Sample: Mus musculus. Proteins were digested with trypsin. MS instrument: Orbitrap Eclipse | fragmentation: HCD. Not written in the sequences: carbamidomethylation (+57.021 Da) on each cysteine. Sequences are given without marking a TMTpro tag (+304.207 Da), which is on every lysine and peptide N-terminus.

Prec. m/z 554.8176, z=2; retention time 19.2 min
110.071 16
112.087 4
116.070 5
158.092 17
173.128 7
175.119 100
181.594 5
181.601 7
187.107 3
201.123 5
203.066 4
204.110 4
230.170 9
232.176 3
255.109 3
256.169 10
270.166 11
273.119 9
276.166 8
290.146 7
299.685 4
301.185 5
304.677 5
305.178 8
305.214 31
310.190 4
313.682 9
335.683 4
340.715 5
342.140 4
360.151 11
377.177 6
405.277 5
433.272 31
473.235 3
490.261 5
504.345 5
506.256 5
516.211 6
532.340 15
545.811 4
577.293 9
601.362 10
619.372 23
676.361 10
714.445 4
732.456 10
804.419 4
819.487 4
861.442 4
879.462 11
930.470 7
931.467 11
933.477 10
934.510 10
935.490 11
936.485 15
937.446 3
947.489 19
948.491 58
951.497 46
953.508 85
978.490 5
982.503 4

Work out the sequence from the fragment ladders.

The precursor at m/z 554.8176 with charge 2+ has a neutral mass of 1107.621 Da.

y ladder, read from the C-terminal end, beginning with water plus a proton (19.018):
y1 175.119: +156.101 = R
y2 290.146: +115.027 = D
y3 377.177: +87.031 = S
y4 490.261: +113.084 = L/I
y5 577.293: +87.032 = S
y6 676.361: +99.068 = V
Subtracting the last y ion from MH+: 432.27 = Q with the terminal +304.21

With a proton (1.007) as the starting point, the b ladder from the N-terminus reads:
b1 433.272: +432.265 = Q with the terminal +304.21
b2 532.340: +99.068 = V
b3 619.372: +87.032 = S
b4 732.456: +113.084 = L/I
b5 819.487: +87.031 = S
b6 934.510: +115.023 = D
From the end of the b ladder to the whole peptide (MH+, less water): 156.11 = R

So the match is QVSLSDR, and its mass works out to 1107.621 Da. Caveat: nothing in these steps tells L from I.

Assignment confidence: firm, 99%
Labelled peaks:
ion	m/z
y1	175.119
b1	433.272
intact tag	305.214
b3	619.372
y1-NH3	158.092
b2	532.340
y3-NH3	360.151
b4	732.456
b3-H2O	601.362
y6	676.361
b6	934.510
y5	577.293
y2-NH3	273.119
y2	290.146
y3	377.177
a2	504.345
a1	405.277
y4	490.261
p-H2O 2+	545.811
immonium R-NH3	112.087
b4-H2O	714.445
b5	819.487
y4-NH3	473.235